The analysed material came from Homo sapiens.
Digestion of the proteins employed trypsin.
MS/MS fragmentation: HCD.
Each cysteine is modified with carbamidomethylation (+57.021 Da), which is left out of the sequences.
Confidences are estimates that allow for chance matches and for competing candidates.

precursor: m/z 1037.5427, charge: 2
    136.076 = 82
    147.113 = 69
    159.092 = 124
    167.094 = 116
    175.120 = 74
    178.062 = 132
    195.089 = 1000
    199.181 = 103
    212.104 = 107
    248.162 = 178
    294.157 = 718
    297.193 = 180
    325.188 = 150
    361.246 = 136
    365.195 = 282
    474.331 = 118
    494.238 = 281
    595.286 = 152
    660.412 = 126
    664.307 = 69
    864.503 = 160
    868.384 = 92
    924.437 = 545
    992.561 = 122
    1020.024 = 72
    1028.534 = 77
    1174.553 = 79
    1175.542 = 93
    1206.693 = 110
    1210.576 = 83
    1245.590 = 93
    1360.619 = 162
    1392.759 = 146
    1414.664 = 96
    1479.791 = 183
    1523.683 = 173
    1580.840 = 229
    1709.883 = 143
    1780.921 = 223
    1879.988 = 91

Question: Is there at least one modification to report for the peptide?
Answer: No, none to report.

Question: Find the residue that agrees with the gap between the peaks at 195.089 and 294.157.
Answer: Gap 99.068: valine (V), residue mass 99.068.

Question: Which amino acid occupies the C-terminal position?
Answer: Lysine (K).

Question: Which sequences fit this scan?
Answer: GHVAETSGETIQGFWLLTK
Est. probability: 99%

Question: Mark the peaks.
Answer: 195.089 (b2), 294.157 (b3), 365.195 (b4), 494.238 (b5), 1580.840 (y14), 1780.921 (y16), 1479.791 (y13), 248.162 (y2), 864.503 (y7), 595.286 (b6), 1392.759 (y12), 1709.883 (y15), 361.246 (y3), 660.412 (y5), 159.092 (imm W), 992.561 (y8), 474.331 (y4), 167.094 (a2), 1206.693 (y10), 1414.664 (b14), 868.384 (b9), 1879.988 (y17), 1210.576 (b12), 1028.534 (precursor-H2O 2+), 147.113 (y1), 664.307 (b7-H2O)

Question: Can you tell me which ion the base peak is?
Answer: It is b2 at m/z 195.089: the first 2 residues (GH), charge 1+.

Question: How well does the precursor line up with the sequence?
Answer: +8.6 ppm, based on a calculated m/z of 1037.5338.

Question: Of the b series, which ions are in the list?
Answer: b2, b3, b4, b5, b6, b9, b12 and b14.